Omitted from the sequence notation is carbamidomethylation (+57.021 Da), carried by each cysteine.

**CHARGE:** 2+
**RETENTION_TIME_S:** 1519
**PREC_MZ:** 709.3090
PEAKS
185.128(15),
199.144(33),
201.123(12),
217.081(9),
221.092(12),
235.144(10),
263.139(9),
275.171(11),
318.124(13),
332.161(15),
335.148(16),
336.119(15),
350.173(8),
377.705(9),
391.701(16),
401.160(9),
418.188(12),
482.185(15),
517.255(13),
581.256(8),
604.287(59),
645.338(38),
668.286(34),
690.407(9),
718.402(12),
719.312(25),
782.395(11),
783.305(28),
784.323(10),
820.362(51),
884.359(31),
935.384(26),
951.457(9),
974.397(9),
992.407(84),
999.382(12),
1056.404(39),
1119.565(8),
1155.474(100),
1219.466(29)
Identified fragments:
1155.474: y10-CH4SO
992.407: y9-CH4SO
604.287: y5-CH4SO
820.362: y7-CH4SO
1056.404: y9
668.286: y5
199.144: b2
884.359: y7
1219.466: y10
783.305: y6
935.384: y8-CH4SO
719.312: y6-CH4SO
335.148: y2
336.119: int YGD
482.185: y3
318.124: y2-NH3
517.255: y4-CH4SO
418.188: y3-CH4SO
999.382: y8
581.256: y4
Proposed peptide: VVYGDTDSVM(ox)CR
Conf.: firm
Competing matches: -
Mods: oxidation on M10 | Calculated mass: 1416.6014 Da | Error: +1.5 ppm | From protein: DNA polymerase delta catalytic subunit (POLD1, P28340) | Protein's organism: Homo sapiens | Order taken from the database: C11-R12

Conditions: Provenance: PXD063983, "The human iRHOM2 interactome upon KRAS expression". Species of origin: Homo sapiens. Recorded for this sample: material: cells (anti-HA immunoprecipitate); genotype: HA-iRhom2 wild type; treatment: KRAS G12V expression; medium: DMEM high glucose with 10% FBS; extract: anti-HA pull-down, on-bead tryptic digest. The proteins underwent trypsin digestion. Instrument used: Q Exactive. Fragmentation used: HCD.